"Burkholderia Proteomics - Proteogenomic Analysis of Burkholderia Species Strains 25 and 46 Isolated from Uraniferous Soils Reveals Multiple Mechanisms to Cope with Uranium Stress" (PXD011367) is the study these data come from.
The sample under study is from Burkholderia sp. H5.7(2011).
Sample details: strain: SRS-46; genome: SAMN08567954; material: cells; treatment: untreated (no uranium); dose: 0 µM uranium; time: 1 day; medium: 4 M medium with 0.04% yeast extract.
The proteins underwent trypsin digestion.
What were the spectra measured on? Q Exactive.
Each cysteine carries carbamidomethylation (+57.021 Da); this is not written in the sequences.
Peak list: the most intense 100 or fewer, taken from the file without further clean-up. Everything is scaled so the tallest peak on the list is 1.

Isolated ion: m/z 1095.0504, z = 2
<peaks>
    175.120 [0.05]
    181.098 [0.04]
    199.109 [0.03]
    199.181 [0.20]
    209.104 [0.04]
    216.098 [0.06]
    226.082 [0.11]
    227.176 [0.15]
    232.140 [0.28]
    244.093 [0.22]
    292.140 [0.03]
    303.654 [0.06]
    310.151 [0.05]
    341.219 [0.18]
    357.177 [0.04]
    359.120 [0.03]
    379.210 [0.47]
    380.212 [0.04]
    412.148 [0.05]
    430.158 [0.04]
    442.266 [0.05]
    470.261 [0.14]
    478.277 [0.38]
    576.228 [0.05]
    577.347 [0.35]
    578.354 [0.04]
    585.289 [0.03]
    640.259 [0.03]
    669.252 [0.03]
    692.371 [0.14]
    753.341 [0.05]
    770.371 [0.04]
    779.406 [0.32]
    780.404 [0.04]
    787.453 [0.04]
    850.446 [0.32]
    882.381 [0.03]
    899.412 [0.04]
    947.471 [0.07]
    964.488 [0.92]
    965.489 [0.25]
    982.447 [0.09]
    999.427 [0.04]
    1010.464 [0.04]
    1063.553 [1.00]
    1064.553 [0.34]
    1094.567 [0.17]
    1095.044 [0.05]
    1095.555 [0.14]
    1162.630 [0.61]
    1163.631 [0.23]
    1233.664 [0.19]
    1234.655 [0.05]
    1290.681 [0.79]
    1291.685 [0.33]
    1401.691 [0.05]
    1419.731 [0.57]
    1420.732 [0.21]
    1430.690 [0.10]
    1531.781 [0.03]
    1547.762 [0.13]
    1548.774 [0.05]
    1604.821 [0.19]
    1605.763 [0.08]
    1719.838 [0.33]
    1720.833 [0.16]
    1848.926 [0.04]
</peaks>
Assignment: LLNEN[+0.9840]GQEGAVVNASDVVFGR
Probability: 99%
PTMs: deamidation on N5 | Error: +4.7 ppm | Matched intensity: 87% | Bond coverage: 18 of 20 | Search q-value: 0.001 | Protein match: Large ribosomal subunit protein uL4 (rplD, A0A095FSX4) | Protein positions: 5-25
Peak identities: y1 = 175.120, y2 = 232.140, y3 = 379.210, y4 = 478.277, y5 = 577.347, y6 = 692.371, y7 = 779.406, y8 = 850.446, y9 = 964.488, y10 = 1063.553, y11 = 1162.630, y12 = 1233.664, y13 = 1290.681, y14 = 1419.731, y16 = 1604.821, y17 = 1719.838, b2 = 227.176, b3 = 341.219, b4 = 470.261, b5 = 585.289, b7 = 770.371, b8 = 899.412, y9-NH3 = 947.471, b7-NH3 = 753.341, b8-NH3 = 882.381, a2 = 199.181, a4 = 442.266, parent²⁺ = 1095.044, int. NE-CO = 216.098, int. NE-H2O = 226.082, int. NE = 244.093, int. LNE = 357.177, int. NEN[+0.9840] = 359.120, int. EN[+0.9840]GQ = 430.158, y3 13C = 380.212, y5 13C = 578.354, y7 13C = 780.404, y9 13C = 965.489, y10 13C = 1064.553, y11 13C = 1163.631, y13 13C = 1291.685, y14 13C = 1420.732, y17 13C = 1720.833